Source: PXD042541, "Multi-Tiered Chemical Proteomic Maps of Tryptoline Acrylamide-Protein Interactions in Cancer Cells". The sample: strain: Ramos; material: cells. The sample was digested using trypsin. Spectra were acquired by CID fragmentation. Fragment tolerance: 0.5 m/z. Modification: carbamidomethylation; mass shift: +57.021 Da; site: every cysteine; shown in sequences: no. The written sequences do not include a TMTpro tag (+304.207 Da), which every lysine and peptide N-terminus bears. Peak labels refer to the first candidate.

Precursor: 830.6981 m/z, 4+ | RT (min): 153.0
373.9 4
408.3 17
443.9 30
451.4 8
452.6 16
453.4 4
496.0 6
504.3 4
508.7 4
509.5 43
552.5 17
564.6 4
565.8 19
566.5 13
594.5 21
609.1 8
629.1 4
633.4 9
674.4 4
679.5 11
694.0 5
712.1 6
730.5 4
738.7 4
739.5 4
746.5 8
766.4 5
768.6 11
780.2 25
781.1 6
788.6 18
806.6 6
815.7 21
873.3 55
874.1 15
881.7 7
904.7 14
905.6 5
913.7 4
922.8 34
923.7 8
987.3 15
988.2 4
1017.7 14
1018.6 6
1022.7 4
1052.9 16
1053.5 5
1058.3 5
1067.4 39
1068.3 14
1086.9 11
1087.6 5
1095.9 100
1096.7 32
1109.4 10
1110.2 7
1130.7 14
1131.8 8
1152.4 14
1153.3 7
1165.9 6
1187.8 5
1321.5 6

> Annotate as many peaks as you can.
451.4  y1
679.5  y3
766.4  y4
496.0  y6++
552.5  y7++
609.1  y8++
815.7  y12++
873.3  y13++
922.8  y14++
987.3  y15++
1067.4  y16++
1095.9  y17++
1152.4  y18++
768.6  y18+++
504.3  b2
633.4  b3
746.5  b4
904.7  b6
1017.7  b7
509.5  b7++
1130.7  b8
1187.8  b9
594.5  b9++
788.6  b12++
881.7  b14++
1052.9  b17++
1109.4  b18++
1165.9  b19++
1321.5  b22++
905.6  b6 13C
1018.6  b7 13C
1131.8  b8 13C

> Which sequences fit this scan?
1. AQELSALLGCEVDADQVILSHSPMK: confident

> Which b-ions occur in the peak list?
b2, b3, b4, b6, b7, b8, b9, b12, b14, b17, b18, b19 and b22.